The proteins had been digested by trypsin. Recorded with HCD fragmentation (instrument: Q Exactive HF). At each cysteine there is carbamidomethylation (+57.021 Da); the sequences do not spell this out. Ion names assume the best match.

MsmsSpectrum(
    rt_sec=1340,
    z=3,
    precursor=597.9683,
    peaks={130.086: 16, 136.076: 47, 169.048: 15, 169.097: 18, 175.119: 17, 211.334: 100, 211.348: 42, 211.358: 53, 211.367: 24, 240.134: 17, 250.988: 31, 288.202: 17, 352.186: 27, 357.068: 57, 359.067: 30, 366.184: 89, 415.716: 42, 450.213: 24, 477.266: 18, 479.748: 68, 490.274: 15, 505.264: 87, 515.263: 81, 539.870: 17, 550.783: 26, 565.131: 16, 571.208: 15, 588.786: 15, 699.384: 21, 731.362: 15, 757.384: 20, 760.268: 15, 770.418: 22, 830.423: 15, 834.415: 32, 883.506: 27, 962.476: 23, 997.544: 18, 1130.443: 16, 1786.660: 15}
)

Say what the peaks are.
y1 +R at 175.12; y4 +GAM[+15.9949] at 450.21; y8 at 834.42; y9 +Q at 962.48; b5 at 505.26; b7 +PE at 731.36; b7^2+ at 366.18; b8 +V at 830.42; b8^2+ at 415.72; b9^2+ +Q at 479.75; b10^2+ +A at 515.26; b11^2+ +A at 550.78; y7-CH4SO at 699.38; y8-CH4SO at 770.42; y10-CH4SO at 997.54; a5 at 477.27

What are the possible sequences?
GRPGHPEVQAAIEGAM[+15.9949]R, 99%

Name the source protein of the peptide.
Hydroxypyruvate/pyruvate aldolase (H16_B1180, Q0K203), residues 186 to 202.

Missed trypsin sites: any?
No site was missed.